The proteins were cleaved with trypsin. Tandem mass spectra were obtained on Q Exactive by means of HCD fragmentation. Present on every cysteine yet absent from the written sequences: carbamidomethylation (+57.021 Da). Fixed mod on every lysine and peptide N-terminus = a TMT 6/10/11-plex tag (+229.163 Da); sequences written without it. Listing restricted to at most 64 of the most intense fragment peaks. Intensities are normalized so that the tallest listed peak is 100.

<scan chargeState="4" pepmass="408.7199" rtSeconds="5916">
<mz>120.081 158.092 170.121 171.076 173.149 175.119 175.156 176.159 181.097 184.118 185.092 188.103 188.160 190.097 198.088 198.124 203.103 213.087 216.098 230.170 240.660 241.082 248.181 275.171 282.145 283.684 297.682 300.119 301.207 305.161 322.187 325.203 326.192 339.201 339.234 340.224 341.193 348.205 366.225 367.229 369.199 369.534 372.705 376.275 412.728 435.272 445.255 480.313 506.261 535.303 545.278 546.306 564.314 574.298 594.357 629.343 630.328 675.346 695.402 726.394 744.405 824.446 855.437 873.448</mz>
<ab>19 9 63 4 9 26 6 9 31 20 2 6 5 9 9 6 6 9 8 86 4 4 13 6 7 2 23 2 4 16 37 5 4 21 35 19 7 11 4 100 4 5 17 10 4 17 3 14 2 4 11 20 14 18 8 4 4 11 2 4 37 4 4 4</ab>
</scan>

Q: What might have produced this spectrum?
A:
- HLNTEPM[Oxidation]EIFR [highly likely, 85%]

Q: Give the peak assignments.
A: 175.119 y1 | 322.187 y2 | 435.272 y3 | 564.314 y4 | 367.229 b1 | 184.118 b1^2 | 480.313 b2 | 240.660 b2^2 | 594.357 b3 | 297.682 b3^2 | 695.402 b4 | 348.205 b4^2 | 824.446 b5 | 412.728 b5^2 | 158.092 y1-NH3 | 305.161 y2-NH3 | 546.306 y4-H2O | 744.405 y6-CH4SO | 873.448 y7-CH4SO | 339.201 b4-H2O^2 | 339.234 a1 | 188.103 internal NT-CO | 198.088 internal NT-H2O | 216.098 internal NT | 120.081 imm(F) | 230.170 tag ion

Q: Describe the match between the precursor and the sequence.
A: From the calculated m/z, 408.7158, an error of +10.1 ppm follows.

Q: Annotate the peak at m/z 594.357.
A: The peak at m/z 594.357 comes from b3, that is, the first 3 residues (HLN), charge 1+.